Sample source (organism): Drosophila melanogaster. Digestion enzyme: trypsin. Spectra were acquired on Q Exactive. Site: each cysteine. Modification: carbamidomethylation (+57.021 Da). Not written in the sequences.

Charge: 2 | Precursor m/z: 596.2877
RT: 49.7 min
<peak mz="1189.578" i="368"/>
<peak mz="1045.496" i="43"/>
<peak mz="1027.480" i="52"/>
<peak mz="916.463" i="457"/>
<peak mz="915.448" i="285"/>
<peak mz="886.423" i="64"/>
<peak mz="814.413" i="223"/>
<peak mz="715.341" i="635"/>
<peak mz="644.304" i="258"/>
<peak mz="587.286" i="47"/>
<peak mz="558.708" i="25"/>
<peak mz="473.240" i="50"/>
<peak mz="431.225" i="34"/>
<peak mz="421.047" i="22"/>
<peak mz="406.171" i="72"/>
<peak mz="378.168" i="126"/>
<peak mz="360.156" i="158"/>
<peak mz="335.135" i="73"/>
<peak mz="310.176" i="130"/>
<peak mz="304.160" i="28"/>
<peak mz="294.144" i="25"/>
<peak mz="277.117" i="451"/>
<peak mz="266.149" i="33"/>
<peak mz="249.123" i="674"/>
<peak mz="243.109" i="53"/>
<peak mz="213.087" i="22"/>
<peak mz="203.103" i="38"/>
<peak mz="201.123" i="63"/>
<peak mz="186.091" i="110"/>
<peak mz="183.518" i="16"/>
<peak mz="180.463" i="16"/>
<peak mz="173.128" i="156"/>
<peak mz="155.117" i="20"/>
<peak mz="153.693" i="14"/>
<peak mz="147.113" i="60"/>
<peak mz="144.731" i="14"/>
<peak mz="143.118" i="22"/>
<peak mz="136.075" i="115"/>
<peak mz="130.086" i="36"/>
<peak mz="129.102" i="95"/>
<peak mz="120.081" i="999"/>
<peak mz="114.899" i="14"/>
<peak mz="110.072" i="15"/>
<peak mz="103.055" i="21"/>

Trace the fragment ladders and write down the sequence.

With m/z 596.2877 and charge 2+, the precursor has a neutral mass of 1190.561 Da.

Start at 19.018 (water plus a proton) and follow the y series from the C-terminus:
y1 147.113: +128.095 = K
y2 310.176: +163.063 = Y
y3 473.240: +163.064 = Y
y4 587.286: +114.046 = N
y5 644.304: +57.018 = G
y6 715.341: +71.037 = A
y7 814.413: +99.072 = V
y8 915.448: +101.035 = T
Last y ion to whole peptide (MH+): 276.12 = a gap (could be E + F, in either order)

The b series goes from the N-terminus, and its starting value is a proton (1.007):
b2 277.117: +276.110 = a gap (could be E + F, in either order)
b3 378.168: +101.051 = T

Result: <276.110>TVAGNYYK, incomplete where a mass is shown.

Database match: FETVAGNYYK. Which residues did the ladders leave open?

- FE: calculated 276.111, observed 276.110
Its calculated mass is 1190.561 Da, and the precursor gives 1190.561.

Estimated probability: 0.99
Marked peaks:
- imm. F, 120.081
- y1-H2O, 129.102
- y1-NH3, 130.086
- imm. Y, 136.075
- y1, 147.113
- TV-CO internal, 173.128
- TV internal, 201.123
- AGN internal, 243.109
- a2, 249.123
- b2, 277.117
- y2, 310.176
- GNY internal, 335.135
- b3-H2O, 360.156
- b3, 378.168
- AGNY internal, 406.171
- y3, 473.240
- y4, 587.286
- y5, 644.304
- y6, 715.341
- y7, 814.413
- y8, 915.448
- y9-NH3, 1027.480